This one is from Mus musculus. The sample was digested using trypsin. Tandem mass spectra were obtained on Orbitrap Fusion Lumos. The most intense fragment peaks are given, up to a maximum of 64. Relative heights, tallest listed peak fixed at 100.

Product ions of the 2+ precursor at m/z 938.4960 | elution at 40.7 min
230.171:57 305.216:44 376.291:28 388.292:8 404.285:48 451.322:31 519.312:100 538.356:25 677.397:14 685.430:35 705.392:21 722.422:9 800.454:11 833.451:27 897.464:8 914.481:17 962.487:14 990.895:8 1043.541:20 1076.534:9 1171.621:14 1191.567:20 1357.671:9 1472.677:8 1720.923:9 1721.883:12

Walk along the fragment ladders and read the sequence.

Precursor at m/z 938.4960 and 2+, hence neutral mass 1874.977 Da.

y series, reading in from the C-terminus, initial value water plus a proton (19.018):
y1 451.322: +432.304 = K(+304.21)
y2 538.356: +87.034 = S
y3 685.430: +147.074 = F
y4 800.454: +115.024 = D
y5 914.481: +114.027 = N
y6 1043.541: +129.060 = E
y8 1357.671: +314.130 = tentatively Q + W, order unknown
Going from the last y ion to the whole peptide (MH+): 518.31 = tentatively D + V, after taking off the terminal +304.21, order unknown

b ions in order from the N-terminus, measured from a proton (1.007):
b1 404.285: +403.278 = V with the terminal +304.21
b2 519.312: +115.027 = D
b3 705.392: +186.080 = W
b4 833.451: +128.059 = Q
b5 962.487: +129.036 = E
b6 1076.534: +114.047 = N
b7 1191.567: +115.033 = D
MH+ minus water minus the last b ion: 666.41 = a stretch that the mass alone does not identify

The peptide assignment is [TMTpro]-VDWQENDFSK[TMTpro], for which the calculated mass is 1874.966 Da.

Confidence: 0.99
Peak annotations:
ion	m/z
whole tag	305.216
a1+	376.291
b1+	404.285
y1+	451.322
b2+	519.312
y2+	538.356
a3+	677.397
y3+	685.430
b3+	705.392
y4+	800.454
b4+	833.451
y5-NH3+	897.464
y5+	914.481
b5+	962.487
y6+	1043.541
b6+	1076.534
b7+	1191.567
y8+	1357.671
y9+	1472.677